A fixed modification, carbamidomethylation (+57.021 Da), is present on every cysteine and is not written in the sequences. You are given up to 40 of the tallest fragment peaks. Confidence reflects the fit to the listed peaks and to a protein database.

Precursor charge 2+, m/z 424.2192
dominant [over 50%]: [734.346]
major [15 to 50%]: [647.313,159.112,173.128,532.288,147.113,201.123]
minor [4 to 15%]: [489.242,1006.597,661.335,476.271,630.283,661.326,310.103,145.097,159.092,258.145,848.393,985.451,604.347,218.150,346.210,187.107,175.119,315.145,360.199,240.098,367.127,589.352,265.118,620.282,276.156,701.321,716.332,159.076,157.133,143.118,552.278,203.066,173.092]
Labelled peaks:
147.113 → y1
218.150 → y2
346.210 → y3
532.288 → y4
647.313 → y5
734.346 → y6
201.123 → b2
630.283 → b5
701.321 → b6
716.332 → y6-H2O
173.128 → a2
203.066 → SD internal
315.145 → WQ internal
159.092 → Imm-W
Proposed sequence: LSDWQAK (firm)
Modified residues: none
Molecular formula: C38H58N10O12
Calculated monoisotopic mass: 846.4236 Da
Precursor error: +0.3 ppm
Backbone bonds with an ion: 6 of 6
From protein: Eukaryotic translation initiation factor 3 subunit A (egl-45, P34339)
Protein's organism: Caenorhabditis elegans

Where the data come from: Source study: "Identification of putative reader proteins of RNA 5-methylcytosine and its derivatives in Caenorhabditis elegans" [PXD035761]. Biological source: Caenorhabditis elegans. The sample: material: whole worm lysate, RNA bait pulldown; time: gravid adult; medium: NGM plates with E. coli HB101. Protease: trypsin. MS used: Q Exactive. Processing: isotope clusters collapsed and converted to charge 1; other peaks left as measured.